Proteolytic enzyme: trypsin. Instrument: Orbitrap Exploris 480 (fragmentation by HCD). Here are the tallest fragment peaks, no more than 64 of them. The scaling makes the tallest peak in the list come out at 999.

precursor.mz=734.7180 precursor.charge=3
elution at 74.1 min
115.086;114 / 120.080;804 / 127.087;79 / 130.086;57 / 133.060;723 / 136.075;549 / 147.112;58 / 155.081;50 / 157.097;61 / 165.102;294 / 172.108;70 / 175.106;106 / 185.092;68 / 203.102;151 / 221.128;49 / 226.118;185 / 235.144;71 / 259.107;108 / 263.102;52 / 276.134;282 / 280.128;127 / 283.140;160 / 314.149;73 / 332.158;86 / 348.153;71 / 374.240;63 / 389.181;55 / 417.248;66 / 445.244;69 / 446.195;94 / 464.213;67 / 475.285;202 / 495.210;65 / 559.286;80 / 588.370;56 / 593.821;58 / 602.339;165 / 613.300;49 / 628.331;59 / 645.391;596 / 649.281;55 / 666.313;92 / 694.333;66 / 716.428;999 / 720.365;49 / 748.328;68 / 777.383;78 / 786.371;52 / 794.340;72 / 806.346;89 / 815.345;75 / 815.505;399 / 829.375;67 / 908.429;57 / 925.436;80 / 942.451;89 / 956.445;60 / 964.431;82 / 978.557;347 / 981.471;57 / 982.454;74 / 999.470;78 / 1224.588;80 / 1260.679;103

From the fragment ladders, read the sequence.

The precursor has m/z 734.7180 and charge 3+, which gives a neutral mass of 2201.132 Da.

From the C-terminus, the y series, with water plus one proton (19.018) as its origin:
y1 147.112: +128.094 = K
y3 374.240: +227.128 = possibly A + R, or L/I + N, or Q + V (order not shown)
y4 475.285: +101.045 = T
y5 588.370: +113.085 = L/I
y6 645.391: +57.021 = G
y7 716.428: +71.037 = A
y8 815.505: +99.077 = V
y9 978.557: +163.052 = Y
y(n) 1260.679: +282.122 = unidentified residues
Whole peptide (MH+) minus the last y ion: 941.46 = unidentified residues

b series, read from the N-terminus, beginning at a proton (1.007):
b2 203.102: +202.095 = possibly A + M, or T + T (order not shown)
b4 495.210: +292.108 = possibly E + Y (order not shown)
b5 666.313: +171.103 = K(+43.01)
b6 829.375: +163.062 = Y
b7 942.451: +113.076 = L/I
b8 999.470: +57.019 = G
b10 1224.588: +225.118 = possibly P + Q (order not shown)

These steps get as far as {202.095}{292.108}K[Carbamyl]YLG{225.118}YVAGLT{227.128}K, leaving the gaps open. L is written for L/I.

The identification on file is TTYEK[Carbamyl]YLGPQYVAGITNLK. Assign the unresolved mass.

TT weighs 202.095, for the gap of 202.095.
YE weighs 292.106, for the gap of 292.108.
PQ weighs 225.111, for the gap of 225.118.
NL weighs 227.127, for the gap of 227.128.
The peptide's calculated mass is 2201.137 Da.

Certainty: fairly high
Peak assignments:
y1 +K	147.112
y3 +NL	374.240
y4 +T	475.285
y5 +I	588.370
y6 +G	645.391
y7 +A	716.428
y8 +V	815.505
y9 +Y	978.557
y11^2+ +PQ	602.339
y12 +G	1260.679
b2 +TT	203.102
b4 +YE	495.210
b5 +K[Carbamyl]	666.313
b6 +Y	829.375
b7 +L	942.451
b8 +G	999.470
b10 +PQ	1224.588
b11^2+ +Y	694.333
y1-NH3	130.086
y11-NH3^2+	593.821
b2-H2O	185.092
b3-H2O	348.153
b5-NH3	649.281
b7-NH3	925.436
b8-H2O	981.471
b8-NH3	982.454
a2	175.106
int. GP-CO	127.087
int. GP	155.081
int. PQ	226.118
int. GPQ	283.140
int. PQY	389.181
int. YEK[Carbamyl]	464.213
int. PQYVA	559.286
immonium Y	136.075